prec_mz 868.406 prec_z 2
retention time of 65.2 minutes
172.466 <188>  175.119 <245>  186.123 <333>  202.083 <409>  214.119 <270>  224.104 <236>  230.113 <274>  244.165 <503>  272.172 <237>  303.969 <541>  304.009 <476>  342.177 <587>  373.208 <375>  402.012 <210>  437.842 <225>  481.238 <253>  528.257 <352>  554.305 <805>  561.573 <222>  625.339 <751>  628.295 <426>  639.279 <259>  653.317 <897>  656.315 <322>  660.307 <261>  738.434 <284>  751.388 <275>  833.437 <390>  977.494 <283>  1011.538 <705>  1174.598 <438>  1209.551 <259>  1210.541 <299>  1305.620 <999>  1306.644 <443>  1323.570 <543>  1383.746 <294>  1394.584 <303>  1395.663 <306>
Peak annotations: y1 at 175.119; y2 at 272.172; y5 at 554.305; y6 at 625.339; y7 at 738.434; y9 at 1011.538; y10 at 1174.598; b2 at 202.083
Rank 1: NSSSADYSWLAGPQPR
Estimated confidence: 99%
Mods: none
Molecular formula: C75H110N22O26
Calculated mass: 1734.7962 Da
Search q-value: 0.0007
Source protein: RD3 domain-containing protein (wu:fk56e01, A3KNK2)
Residues: 55-70
Measured neutral mass: 1734.797 Da
Residues the ladder does not order: N1-S2, S3-D6, S8-W9, G12-Q14

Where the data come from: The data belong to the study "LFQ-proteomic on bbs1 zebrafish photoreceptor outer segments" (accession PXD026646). Sampled organism(s): Danio rerio. The enzyme used for digestion was trypsin. Tandem mass spectra were obtained on Q Exactive HF by means of HCD fragmentation.